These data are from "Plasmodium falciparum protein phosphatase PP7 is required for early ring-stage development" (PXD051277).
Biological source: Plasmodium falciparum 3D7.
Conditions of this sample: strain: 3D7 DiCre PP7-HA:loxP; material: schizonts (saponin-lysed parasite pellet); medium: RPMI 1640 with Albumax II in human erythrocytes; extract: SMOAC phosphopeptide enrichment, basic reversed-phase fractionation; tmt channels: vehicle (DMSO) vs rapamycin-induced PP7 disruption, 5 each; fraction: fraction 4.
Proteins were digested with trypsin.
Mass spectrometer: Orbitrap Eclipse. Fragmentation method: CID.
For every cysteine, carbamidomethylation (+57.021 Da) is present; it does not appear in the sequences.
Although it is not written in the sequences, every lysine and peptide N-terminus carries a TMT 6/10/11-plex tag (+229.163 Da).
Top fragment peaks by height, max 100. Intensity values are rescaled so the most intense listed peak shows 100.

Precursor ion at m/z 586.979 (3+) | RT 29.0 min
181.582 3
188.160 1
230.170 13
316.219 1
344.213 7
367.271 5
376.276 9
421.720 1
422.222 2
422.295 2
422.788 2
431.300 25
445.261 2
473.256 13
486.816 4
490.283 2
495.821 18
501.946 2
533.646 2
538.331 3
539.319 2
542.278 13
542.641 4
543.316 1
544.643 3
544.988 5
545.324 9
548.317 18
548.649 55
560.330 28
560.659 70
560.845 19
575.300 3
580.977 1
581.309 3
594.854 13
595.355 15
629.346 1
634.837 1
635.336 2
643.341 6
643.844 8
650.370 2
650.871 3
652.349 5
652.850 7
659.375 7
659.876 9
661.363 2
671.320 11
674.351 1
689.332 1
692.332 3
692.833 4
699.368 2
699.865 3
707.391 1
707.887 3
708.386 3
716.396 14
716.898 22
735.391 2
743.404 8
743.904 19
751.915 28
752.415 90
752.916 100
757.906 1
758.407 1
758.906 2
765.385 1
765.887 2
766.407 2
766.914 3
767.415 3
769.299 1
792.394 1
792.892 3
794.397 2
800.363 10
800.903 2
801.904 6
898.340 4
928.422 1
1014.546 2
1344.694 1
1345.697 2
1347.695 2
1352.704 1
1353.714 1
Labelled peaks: 376.276 is y1, 367.271 is y2++, 431.300 is y3++, 495.821 is y4++, 643.844 is y6++, 344.213 is b1, 473.256 is b2, 769.299 is b4, 898.340 is b5, 692.332 is b7++, 422.788 is y3-NH3++, 486.816 is y4-H2O++, 594.854 is y6-H3PO4++, 634.837 is y6-H2O++, 659.375 is y7-H3PO4++, 542.278 is b3-H3PO4, 671.320 is b4-H3PO4, 800.363 is b5-H3PO4, 928.422 is b6-H3PO4, 643.341 is b7-H3PO4++, 316.219 is a1, 445.261 is a2, 580.977 is precursor-H2O+++, 581.309 is precursor-NH3+++, 230.170 is whole tag, 595.355 is y6-H3PO4++ iso1, 659.876 is y7-H3PO4++ iso1, 692.833 is b7++ iso1
Putative IDs:
1. NES(ph)EEQKK (99%)
Calculated monoisotopic mass: 1757.9169 Da; Share of listed intensity explained: 26%; Cleavages seen: 6 of 7; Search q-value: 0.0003; Protein: CCR4-NOT transcription complex subunit 4, putative (PF3D7_1235300, Q8I569); Taxon: Plasmodium falciparum